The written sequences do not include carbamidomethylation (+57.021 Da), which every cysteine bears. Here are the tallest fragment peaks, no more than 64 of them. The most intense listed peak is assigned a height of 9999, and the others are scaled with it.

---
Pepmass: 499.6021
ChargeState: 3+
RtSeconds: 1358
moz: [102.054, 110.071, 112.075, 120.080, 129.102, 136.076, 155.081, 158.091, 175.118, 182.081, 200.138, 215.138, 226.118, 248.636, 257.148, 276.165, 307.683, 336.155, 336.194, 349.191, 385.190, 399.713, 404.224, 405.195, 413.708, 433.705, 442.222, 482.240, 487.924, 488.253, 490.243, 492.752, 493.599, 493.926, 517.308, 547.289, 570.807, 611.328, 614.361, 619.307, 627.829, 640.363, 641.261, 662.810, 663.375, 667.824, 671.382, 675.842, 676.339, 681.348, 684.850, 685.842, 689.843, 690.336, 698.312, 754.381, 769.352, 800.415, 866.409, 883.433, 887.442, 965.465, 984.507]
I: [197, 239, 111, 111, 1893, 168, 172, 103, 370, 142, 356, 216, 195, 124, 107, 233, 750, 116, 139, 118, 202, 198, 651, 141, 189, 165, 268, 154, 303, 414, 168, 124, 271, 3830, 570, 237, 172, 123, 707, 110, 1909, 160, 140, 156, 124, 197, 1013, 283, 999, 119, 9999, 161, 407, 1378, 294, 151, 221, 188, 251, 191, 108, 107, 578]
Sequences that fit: {"KNNRPSEGPLQTR": "99%"}
Modified residues: none | Formula: C61H105N23O21 | Calculated mass: 1495.7855 Da | Error: -0.7 ppm | Share of listed intensity explained: 75% | Bond coverage: 11 of 12 | Protein: Clathrin heavy chain 1 (CLTC, Q00610) | Protein's organism: Homo sapiens | Measured neutral mass: 1495.784 Da
What each peak is: immonium E (102.054); internal GP (155.081); y1-NH3 (158.091); y1 (175.118); b2-NH3 (226.118); b4-NH3^2 (248.636); b4^2 (257.148); y2 (276.165); y5^2 (307.683); y6^2 (336.194); b6^2 (349.191); internal NNR (385.190); y3 (404.224); b7-NH3^2 (405.195); b7^2 (413.708); b8-NH3^2 (433.705); b8^2 (442.222); y9^2 (492.752); p-H2O^3 (493.599); p-NH3^3 (493.926); y4 (517.308); b10^2 (547.289); y10^2 (570.807); y5 (614.361); y11^2 (627.829); y6 (671.382); y12-H2O^2 (675.842); y12-NH3^2 (676.339); y12^2 (684.850); y7 (800.415); b8-NH3 (866.409); b8 (883.433); y9 (984.507)

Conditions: Sample organism: Homo sapiens. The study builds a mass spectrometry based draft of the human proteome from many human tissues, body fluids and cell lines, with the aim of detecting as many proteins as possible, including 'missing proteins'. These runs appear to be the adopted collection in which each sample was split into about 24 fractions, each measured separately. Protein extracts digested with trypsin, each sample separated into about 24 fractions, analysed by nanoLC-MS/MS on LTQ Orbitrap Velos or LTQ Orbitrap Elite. Fragmentation was carried out by HCD.